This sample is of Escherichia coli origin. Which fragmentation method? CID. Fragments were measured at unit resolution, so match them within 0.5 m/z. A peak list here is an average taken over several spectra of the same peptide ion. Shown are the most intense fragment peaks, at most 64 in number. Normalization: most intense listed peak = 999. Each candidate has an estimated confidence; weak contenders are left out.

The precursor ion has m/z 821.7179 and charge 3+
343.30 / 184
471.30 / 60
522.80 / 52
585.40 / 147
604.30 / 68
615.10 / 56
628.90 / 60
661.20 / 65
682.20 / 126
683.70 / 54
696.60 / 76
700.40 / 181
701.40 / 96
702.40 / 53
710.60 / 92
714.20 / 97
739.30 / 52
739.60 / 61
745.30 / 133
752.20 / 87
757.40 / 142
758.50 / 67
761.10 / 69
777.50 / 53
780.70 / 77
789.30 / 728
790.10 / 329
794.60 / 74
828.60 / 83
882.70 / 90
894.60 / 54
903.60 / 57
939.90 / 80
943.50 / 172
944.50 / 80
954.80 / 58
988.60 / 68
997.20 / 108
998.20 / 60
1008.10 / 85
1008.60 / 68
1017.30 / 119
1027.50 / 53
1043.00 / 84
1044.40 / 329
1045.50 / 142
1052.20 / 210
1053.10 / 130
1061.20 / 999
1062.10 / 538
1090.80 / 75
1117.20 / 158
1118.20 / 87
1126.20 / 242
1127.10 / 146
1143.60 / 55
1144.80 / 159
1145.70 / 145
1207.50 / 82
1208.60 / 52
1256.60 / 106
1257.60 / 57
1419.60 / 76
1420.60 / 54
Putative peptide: LVAM(+15.99)GGIGHTSCLYTDQDNQPAR
Certainty: 0.99
Modified residues: oxidation on M4
Intensity explained: 55%
Backbone bonds with an ion: 13 of 22
Source protein: Bifunctional aldehyde-alcohol dehydrogenase AdhE (adhE, P0A9Q7)
Organism: Escherichia coli
Fragment annotation: 343.30 y3, 471.30 y4, 522.80 y9++, 585.40 y5, 604.30 y10++, 628.90 b13++, 700.40 y6, 701.40 y6 isotope, 710.60 b14++, 752.20 b15-H2O++, 761.10 b15++, 828.60 y7, 882.70 b17++, 894.60 y16-H2O++, 903.60 y16++, 939.90 b18++, 943.50 y8, 944.50 y8 isotope, 997.20 b19++, 1008.10 y19-H2O++, 1017.30 y19++, 1027.50 y9-NH3, 1044.40 y9, 1045.50 y9 isotope, 1052.20 b20-H2O++, 1061.20 b20++, 1090.80 y20++, 1117.20 y21-H2O++, 1126.20 y21++, 1143.60 b12, 1207.50 y10, 1208.60 y10 isotope, 1256.60 b13, 1257.60 b13 isotope, 1419.60 b14, 1420.60 b14 isotope